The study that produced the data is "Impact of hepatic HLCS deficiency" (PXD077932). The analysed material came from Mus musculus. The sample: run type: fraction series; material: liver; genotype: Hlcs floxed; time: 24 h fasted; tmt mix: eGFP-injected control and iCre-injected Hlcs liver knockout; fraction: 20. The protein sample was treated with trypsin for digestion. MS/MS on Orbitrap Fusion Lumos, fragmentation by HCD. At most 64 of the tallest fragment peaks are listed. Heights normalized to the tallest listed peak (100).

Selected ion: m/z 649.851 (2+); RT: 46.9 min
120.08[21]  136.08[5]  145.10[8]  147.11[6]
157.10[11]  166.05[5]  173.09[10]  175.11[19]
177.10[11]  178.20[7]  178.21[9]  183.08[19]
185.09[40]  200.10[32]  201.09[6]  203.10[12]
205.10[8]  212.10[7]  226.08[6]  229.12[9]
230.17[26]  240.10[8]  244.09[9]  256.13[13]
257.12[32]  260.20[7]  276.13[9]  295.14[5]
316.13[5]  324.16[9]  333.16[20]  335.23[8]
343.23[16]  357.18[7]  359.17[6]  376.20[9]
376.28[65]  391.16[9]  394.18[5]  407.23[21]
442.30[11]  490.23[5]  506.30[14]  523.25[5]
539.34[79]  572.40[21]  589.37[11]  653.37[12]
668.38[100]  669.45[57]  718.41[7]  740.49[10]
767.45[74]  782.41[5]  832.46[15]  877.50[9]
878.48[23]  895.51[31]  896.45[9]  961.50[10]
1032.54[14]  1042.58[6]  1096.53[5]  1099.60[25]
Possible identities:
1. AQGFQVEYK[TMT6plex] (99%)
Chemical formula: C57[13C]4H92N13[15N]O17
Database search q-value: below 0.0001
Organism: Mus musculus
Order taken from the database: A1-Q2
Ion assignments: 120.08: Imm-F; 136.08: Imm-Y; 177.10: internal GF-CO; 183.08: b2-NH3+; 200.10: b2+; 205.10: internal GF; 229.12: internal VE; 230.17: cleaved tag; 240.10: b3-NH3+; 257.12: b3+; 276.13: internal FQ; 333.16: internal QGF; 357.18: internal QVE; 376.28: y1+; 539.34: y2+; 668.38: y3+; 767.45: y4+; 877.50: y5-H2O+; 878.48: y5-NH3+; 895.51: y5+; 1042.58: y6+; 1099.60: y7+